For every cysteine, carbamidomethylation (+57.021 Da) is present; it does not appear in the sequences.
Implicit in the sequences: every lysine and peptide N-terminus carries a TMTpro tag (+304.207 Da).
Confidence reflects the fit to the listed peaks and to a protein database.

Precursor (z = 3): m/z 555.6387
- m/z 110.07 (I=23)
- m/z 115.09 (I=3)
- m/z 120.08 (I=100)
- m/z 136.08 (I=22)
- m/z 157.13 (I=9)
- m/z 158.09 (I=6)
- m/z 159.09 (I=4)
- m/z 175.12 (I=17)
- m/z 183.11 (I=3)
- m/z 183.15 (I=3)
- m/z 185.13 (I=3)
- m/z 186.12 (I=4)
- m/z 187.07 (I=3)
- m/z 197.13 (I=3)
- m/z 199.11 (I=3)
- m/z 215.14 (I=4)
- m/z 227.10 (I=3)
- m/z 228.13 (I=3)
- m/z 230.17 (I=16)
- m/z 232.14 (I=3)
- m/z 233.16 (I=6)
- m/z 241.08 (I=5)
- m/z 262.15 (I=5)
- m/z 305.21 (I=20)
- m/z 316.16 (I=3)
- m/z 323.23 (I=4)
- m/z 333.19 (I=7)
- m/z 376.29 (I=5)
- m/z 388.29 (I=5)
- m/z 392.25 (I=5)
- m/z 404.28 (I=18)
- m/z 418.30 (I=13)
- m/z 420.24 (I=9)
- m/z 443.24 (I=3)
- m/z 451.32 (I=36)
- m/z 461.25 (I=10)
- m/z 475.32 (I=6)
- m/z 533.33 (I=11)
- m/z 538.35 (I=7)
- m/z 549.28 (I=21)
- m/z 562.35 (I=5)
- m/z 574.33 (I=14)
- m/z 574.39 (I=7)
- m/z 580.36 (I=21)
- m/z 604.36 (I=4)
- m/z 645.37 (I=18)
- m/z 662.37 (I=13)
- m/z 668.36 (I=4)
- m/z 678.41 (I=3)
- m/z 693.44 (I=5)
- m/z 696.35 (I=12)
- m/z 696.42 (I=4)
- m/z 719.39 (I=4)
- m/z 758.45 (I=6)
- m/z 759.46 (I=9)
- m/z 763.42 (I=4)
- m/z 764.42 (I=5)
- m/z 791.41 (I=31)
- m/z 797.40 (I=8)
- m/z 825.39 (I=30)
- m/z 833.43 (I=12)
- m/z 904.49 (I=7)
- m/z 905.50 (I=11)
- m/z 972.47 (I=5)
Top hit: DEFEFLEK (confident)
Chemical formula: C65[13C]14H119N11[15N]4O23
Calculated monoisotopic mass: 1663.8954 Da
Precursor error: -0.7 ppm
Matched intensity: 41%
Backbone bonds with an ion: 7 of 7
From protein: E3 ubiquitin/ISG15 ligase TRIM25 (TRIM25, Q14258)
Protein's organism: Homo sapiens
Observed mass: 1663.894 Da
Order not shown by the fragments: none
Assignments:
m/z 451.32: y1
m/z 580.36: y2
m/z 693.44: y3
m/z 420.24: b1
m/z 549.28: b2
m/z 696.35: b3
m/z 825.39: b4
m/z 972.47: b5
m/z 562.35: y2-H2O
m/z 392.25: a1
m/z 668.36: a3
m/z 797.40: a4
m/z 120.08: immonium F
m/z 305.21: whole tag
Further peaks fit a co-eluting peptide: VEEELLALQTGR, charge 3, m/z 554.65; its peaks: y1 175.12, y2 232.14, y3 333.19, y4 461.25, b2 533.33, y5 574.33, y6 645.37, b3 662.37, y7 758.45, b4 791.41, b5 904.49

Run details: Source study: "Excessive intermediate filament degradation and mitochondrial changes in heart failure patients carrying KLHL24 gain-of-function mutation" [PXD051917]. Organism of origin: Homo sapiens. The digest was prepared with trypsin. MS instrument: Orbitrap Exploris 480 | fragmentation: HCD.